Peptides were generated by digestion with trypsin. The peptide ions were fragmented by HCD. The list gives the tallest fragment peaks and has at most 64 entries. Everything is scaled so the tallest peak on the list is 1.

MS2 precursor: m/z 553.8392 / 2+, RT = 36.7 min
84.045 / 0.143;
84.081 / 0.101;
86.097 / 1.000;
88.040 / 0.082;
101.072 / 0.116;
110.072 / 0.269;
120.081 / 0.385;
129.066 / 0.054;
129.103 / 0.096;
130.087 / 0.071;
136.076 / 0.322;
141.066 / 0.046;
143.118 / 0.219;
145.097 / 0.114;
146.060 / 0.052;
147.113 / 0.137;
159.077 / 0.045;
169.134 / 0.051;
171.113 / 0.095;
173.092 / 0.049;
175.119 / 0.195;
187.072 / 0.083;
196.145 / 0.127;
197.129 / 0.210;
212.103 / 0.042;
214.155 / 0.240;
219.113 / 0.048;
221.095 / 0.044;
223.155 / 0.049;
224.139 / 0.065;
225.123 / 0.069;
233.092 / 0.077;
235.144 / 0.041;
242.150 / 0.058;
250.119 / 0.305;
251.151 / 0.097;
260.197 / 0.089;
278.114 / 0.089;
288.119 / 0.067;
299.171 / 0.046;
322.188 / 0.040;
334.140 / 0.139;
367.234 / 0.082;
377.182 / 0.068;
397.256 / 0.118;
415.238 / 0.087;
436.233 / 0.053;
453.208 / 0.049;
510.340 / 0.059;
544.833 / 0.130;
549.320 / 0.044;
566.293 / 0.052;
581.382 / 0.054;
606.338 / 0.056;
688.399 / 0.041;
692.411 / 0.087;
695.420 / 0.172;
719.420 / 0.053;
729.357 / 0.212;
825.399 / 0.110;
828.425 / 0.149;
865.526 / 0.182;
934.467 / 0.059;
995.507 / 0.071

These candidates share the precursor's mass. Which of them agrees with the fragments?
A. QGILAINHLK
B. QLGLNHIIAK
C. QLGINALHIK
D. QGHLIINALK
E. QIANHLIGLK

C

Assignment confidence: near certain
Peak labels:
- y_1, 147.11
- y_2, 260.20
- y_3, 397.26
- y_4, 510.34
- y_5, 581.38
- y_6, 695.42
- y_8, 865.53
- b_2, 242.15
- b_3, 299.17
- y_1-18, 129.10
- y_1-17, 130.09
- b_2-18, 224.14
- b_2-17, 225.12
- b_7-18, 692.41
- b_8-18^2, 415.24
- a_1, 101.07
- a_2, 214.16
- parent-18^2, 544.83
- int. ALH, 322.19
- int. NALH, 436.23
- immonium Q-17, 84.05
- immonium K-17, 84.08
- immonium L/I, 86.10
- immonium H, 110.07
Likely also present: NYVYLYDR, 2+, precursor 553.27. Ions: y_1 175.12, b_2 278.11, b_3 377.18, y_3 453.21, y_4 566.29, y_5 729.36, y_6 828.43